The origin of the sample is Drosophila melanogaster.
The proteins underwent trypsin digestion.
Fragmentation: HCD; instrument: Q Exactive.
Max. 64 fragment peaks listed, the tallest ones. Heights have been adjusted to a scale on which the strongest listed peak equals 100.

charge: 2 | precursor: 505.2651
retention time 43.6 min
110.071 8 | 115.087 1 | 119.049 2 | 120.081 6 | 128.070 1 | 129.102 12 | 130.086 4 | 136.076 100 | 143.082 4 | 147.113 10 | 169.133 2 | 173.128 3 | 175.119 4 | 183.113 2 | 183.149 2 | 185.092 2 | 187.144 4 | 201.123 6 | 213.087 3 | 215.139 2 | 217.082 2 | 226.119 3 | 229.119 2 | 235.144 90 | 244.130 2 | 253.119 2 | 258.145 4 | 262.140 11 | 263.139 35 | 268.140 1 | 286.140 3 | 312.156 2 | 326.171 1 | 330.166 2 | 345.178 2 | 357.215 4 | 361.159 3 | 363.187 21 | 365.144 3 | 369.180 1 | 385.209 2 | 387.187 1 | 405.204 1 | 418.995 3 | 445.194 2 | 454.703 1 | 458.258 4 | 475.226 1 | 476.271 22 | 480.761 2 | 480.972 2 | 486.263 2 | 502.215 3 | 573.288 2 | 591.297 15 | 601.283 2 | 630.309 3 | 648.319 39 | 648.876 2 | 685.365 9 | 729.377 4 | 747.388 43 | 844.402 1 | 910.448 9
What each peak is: 147.113 = y1+ +K | 262.140 = y2+ +D | 363.187 = y3+ +T | 476.271 = y4+ +L | 591.297 = y5+ +N[+0.9840] | 648.319 = y6+ +G | 747.388 = y7+ +V | 910.448 = y8+ +Y | 263.139 = b2+ +VY | 129.102 = y1-H2O+ | 130.086 = y1-NH3+ | 244.130 = y2-H2O+ | 345.178 = y3-H2O+ | 458.258 = y4-H2O+ | 573.288 = y5-H2O+ | 729.377 = y7-H2O+ | 630.309 = b6-NH3+ | 235.144 = a2+ | 187.144 = LT-CO internal | 201.123 = N[+0.9840]L-CO internal | 215.139 = LT internal | 217.082 = TD internal | 229.119 = N[+0.9840]L internal | 286.140 = GN[+0.9840]L internal | 312.156 = N[+0.9840]LT-H2O internal | 330.166 = N[+0.9840]LT internal | 385.209 = VGN[+0.9840]L internal | 387.187 = GN[+0.9840]LT internal | 445.194 = N[+0.9840]LTD internal | 136.076 = Y immonium
Ranked matches:
- VYVGN[+0.9840]LTDK (high)
PTMs: deamidation on N5 | Calculated monoisotopic mass: 1008.5128 Da | Precursor error: +2.8 ppm | Matched intensity: 83% | Backbone bonds with an ion: 8 of 8 | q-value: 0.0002 | Protein: RNA-binding protein Rsf1 (Rsf1, Q24491) | Location: 9-17 | Observed mass: 1008.516 Da | Order not shown by the fragments: none